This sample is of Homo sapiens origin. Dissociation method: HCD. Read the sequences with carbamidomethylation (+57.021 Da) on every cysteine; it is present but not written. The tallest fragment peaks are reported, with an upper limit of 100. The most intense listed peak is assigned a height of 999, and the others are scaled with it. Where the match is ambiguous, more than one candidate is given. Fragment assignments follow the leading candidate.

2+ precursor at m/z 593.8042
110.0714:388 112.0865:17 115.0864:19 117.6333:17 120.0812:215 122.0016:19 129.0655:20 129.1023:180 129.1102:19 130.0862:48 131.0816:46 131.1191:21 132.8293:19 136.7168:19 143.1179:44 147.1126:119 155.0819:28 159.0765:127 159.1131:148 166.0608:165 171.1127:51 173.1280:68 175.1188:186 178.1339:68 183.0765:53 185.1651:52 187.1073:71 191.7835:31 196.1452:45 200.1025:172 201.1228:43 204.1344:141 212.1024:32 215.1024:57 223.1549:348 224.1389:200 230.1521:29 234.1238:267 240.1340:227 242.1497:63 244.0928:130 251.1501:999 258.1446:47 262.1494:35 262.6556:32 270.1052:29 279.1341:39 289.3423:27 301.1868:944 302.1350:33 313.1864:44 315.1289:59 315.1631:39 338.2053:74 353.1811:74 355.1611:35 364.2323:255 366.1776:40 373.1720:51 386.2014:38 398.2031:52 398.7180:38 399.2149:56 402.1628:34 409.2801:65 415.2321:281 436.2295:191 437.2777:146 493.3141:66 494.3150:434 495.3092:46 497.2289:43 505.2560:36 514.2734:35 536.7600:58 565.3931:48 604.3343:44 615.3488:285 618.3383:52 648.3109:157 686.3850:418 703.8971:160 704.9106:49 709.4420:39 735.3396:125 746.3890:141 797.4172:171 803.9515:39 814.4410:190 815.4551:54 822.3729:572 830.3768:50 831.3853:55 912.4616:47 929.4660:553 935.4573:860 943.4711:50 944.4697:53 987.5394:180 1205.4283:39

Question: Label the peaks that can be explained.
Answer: [(147.1126, "y1"), (204.1344, "y2"), (301.1868, "y3"), (415.2321, "y4"), (615.3488, "y6"), (686.3850, "y7"), (814.4410, "y8"), (929.4660, "y9"), (159.0765, "b2"), (258.1446, "b3"), (373.1720, "b4"), (129.1023, "y1-H2O"), (130.0862, "y1-NH3"), (187.1073, "y2-NH3"), (398.2031, "y4-NH3"), (797.4172, "y8-NH3"), (398.7180, "y8-H2O++"), (399.2149, "y8-NH3++"), (240.1340, "b3-H2O"), (355.1611, "b4-H2O"), (131.0816, "a2"), (230.1521, "a3"), (302.1350, "internal SVD"), (315.1289, "internal DQA"), (386.2014, "internal ASIN"), (402.1628, "internal DQAS")]

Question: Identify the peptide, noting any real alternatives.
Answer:
- ASVDQASINPGK [99%]